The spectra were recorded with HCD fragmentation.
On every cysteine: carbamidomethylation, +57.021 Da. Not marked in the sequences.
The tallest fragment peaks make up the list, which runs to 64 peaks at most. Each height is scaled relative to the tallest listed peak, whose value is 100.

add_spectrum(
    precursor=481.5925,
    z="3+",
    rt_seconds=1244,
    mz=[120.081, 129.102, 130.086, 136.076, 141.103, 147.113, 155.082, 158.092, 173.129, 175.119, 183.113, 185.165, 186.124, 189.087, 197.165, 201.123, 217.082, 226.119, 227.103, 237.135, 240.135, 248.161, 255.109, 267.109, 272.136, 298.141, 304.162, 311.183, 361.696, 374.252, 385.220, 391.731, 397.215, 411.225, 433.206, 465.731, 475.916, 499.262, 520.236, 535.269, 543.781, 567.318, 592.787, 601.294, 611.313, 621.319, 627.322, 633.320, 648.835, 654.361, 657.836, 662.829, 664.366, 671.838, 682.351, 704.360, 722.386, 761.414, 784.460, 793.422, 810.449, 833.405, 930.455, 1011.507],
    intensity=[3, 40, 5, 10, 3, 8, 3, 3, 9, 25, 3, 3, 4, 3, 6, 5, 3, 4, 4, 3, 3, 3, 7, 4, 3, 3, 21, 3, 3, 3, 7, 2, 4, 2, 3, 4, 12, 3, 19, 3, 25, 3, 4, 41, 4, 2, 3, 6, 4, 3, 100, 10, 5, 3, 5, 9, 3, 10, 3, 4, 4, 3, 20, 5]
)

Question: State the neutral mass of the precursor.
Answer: 1441.756 Da = 3 × (m/z − 1.00728).

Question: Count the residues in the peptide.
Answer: Its length is 12 residues.

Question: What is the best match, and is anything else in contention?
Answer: KIDRPEAISEER 99%

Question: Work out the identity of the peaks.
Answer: 158.092 is y(1)-NH3, 173.129 is int(IS-CO), 175.119 is y(1), 183.113 is int(IS-H2O), 189.087 is int(SE-CO), 201.123 is int(IS), 217.082 is int(SE), 227.103 is int(PE), 272.136 is int(DR), 298.141 is int(PEA), 304.162 is y(2), 361.696 is b(6)-NH3 2+, 385.220 is int(IDR), 397.215 is b(7)-NH3 2+, 411.225 is int(PEAI), 433.206 is y(3), 465.731 is y(8) 2+, 475.916 is prec-NH3 3+, 520.236 is y(4), 535.269 is y(9)-NH3 2+, 543.781 is y(9) 2+, 592.787 is y(10)-NH3 2+, 601.294 is y(10) 2+, 633.320 is y(5), 648.835 is y(11)-H2O 2+, 657.836 is y(11) 2+, 704.360 is y(6), 722.386 is b(6)-NH3, 793.422 is b(7)-NH3, 810.449 is b(7), 833.405 is y(7), 930.455 is y(8)

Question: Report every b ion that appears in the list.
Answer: b7.